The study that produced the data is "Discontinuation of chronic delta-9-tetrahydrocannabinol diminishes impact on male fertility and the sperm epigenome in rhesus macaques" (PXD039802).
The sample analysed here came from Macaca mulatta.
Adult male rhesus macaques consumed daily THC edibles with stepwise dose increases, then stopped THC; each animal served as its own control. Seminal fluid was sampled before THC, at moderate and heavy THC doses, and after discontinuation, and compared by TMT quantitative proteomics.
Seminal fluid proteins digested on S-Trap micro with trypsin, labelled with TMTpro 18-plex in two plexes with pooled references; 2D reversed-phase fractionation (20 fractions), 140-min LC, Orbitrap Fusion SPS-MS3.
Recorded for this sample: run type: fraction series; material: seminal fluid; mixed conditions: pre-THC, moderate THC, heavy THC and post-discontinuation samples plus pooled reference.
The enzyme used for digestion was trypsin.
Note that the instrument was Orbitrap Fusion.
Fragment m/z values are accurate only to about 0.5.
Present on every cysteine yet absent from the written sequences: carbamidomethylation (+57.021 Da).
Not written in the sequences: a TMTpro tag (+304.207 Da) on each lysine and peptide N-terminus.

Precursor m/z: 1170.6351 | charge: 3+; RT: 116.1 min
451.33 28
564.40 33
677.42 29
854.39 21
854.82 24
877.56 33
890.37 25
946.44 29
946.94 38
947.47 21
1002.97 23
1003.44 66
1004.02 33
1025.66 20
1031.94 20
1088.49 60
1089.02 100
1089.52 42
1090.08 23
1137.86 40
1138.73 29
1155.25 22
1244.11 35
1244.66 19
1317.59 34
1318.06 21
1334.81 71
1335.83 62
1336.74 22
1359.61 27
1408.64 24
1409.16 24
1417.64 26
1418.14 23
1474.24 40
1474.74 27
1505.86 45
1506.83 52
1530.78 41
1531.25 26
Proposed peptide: ENFLHMSVQSDDALLGNPVNFTVILK [99%]
Elemental formula: C146[13C]14H255N35[15N]4O46S
Mass error: -1.4 ppm
Matched intensity: 62%
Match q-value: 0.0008
Measured neutral mass: 3508.883 Da
Stretches of unproven order: E1-D12, P18-V19, T22-V23
Ion assignments:
451.33 28 y1
564.40 33 y2
677.42 29 y3
854.39 21 ?
854.82 24 b12^2+
877.56 33 y5
890.37 25 b13^2+
946.44 29 ?
946.94 38 b14^2+
947.47 21 ?
1002.97 23 ?
1003.44 66 b15^2+
1004.02 33 ?
1025.66 20 ?
1031.94 20 b16^2+
1088.49 60 ?
1089.02 100 b17^2+
1089.52 42 ?
1090.08 23 ?
1137.86 40 ?
1138.73 29 y7
1155.25 22 ?
1244.11 35 b20^2+
1244.66 19 b8-H2O
1317.59 34 b21^2+
1318.06 21 ?
1334.81 71 y9
1335.83 62 y9 13C
1336.74 22 ?
1359.61 27 ?
1408.64 24 ?
1409.16 24 ?
1417.64 26 b23^2+
1418.14 23 ?
1474.24 40 b24^2+
1474.74 27 ?
1505.86 45 y11
1506.83 52 y11 13C
1530.78 41 b25^2+
1531.25 26 ?